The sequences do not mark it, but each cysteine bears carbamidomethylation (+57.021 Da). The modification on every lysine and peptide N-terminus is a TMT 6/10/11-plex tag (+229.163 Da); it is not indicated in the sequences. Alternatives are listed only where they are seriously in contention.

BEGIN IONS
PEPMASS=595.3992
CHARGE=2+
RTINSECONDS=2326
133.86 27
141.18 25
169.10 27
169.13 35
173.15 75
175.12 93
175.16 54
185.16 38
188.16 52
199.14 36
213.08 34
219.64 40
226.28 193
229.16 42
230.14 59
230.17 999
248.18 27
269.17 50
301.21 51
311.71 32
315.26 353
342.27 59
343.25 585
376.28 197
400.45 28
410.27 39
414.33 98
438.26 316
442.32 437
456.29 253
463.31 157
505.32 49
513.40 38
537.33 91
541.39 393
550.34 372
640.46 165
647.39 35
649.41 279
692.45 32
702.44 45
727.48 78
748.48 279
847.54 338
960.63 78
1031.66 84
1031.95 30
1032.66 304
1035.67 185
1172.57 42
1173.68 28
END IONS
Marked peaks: 376.28 -> y1, 463.31 -> y2, 550.34 -> y3, 649.41 -> y4, 748.48 -> y5, 847.54 -> y6, 343.25 -> b1, 442.32 -> b2, 541.39 -> b3, 640.46 -> b4, 727.48 -> b5, 315.26 -> a1, 414.33 -> a2, 513.40 -> a3, 199.14 -> int. VV, 230.17 -> intact tag
Interpretation: IVVVSSK, probability 99%
Backbone bonds with an ion: 6 of 6
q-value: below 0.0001
Protein match: Retinol dehydrogenase 14 (RDH14, Q9HBH5)
Residues: 187-193
Measured neutral mass: 1188.784 Da
Stretches of unproven order: none

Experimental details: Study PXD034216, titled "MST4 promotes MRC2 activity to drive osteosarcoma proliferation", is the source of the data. The specimen is from Homo sapiens. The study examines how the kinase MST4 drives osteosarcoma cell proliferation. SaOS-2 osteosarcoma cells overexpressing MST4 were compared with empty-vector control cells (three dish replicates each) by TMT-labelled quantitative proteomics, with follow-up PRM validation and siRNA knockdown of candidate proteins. Recorded for this sample: strain: SaOS-2; material: osteosarcoma cells; tmt mix: MST4 overexpression and empty vector control, three replicates each. Digestion enzyme: trypsin. The peptide ions were fragmented by HCD; the mass spectrometer was Orbitrap Fusion.